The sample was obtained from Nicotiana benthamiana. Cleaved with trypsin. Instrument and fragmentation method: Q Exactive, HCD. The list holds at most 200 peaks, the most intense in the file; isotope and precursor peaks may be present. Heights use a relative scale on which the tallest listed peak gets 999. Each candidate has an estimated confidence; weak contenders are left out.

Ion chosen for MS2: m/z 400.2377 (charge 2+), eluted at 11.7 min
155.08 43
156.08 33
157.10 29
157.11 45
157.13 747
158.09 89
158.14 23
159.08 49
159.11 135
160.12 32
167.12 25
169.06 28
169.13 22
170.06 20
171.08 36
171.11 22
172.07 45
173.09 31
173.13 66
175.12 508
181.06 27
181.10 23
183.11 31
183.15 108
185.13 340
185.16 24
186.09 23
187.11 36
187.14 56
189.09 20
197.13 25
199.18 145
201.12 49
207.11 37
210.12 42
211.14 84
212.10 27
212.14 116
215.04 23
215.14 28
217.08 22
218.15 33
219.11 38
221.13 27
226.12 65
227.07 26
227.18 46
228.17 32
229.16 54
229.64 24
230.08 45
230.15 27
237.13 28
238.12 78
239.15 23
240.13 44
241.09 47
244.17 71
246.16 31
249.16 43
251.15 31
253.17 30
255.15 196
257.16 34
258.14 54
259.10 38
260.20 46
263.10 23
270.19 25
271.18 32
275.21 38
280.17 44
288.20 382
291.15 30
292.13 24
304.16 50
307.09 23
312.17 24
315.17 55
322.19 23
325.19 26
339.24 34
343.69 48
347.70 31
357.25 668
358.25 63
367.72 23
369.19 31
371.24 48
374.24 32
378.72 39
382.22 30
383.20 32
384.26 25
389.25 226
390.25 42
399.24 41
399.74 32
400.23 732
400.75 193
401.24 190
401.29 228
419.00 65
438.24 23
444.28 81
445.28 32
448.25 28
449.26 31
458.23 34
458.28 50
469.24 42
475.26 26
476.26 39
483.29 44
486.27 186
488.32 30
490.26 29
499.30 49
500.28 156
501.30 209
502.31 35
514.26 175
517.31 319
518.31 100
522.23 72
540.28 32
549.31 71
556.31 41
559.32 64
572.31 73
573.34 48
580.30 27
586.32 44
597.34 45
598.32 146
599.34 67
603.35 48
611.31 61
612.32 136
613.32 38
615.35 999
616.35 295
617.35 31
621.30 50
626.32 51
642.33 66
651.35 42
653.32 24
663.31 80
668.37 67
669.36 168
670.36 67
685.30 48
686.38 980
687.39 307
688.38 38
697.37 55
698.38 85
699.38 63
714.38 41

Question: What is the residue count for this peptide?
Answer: 8 amino acid residues.

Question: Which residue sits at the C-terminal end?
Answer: The residue is lysine (K).

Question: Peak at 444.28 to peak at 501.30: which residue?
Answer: The residue matching the gap of 57.02 is glycine (G), residue mass 57.02.

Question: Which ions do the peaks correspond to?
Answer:
ion	m/z
y2 +LK	260.20
y3 +P	357.25
y4 +S	444.28
y5 +G	501.30
y6 +N	615.35
y7 +A	686.38
b2 +LA	185.13
b6	540.28
y3-H2O	339.24
y5-H2O	483.29
y6-H2O	597.34
y6-NH3	598.32
y7-H2O	668.37
y7-NH3	669.36
b2-H2O	167.12
a2	157.13
a3	271.18
int AN-CO	158.09
int NG	172.07
int PL-CO	183.15
int AN	186.09
int PL	211.14
int NGS-H2O	241.09
int NGS	259.10
a2 13C	158.14
y3 13C	358.25
y4 13C	445.28
y5 13C	502.31
y6 13C	616.35
y6 13C2	617.35
y7-NH3 13C	670.36
y7 13C	687.39

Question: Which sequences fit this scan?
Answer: LANGSPLK (near certain)

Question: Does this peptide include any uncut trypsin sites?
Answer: No, none.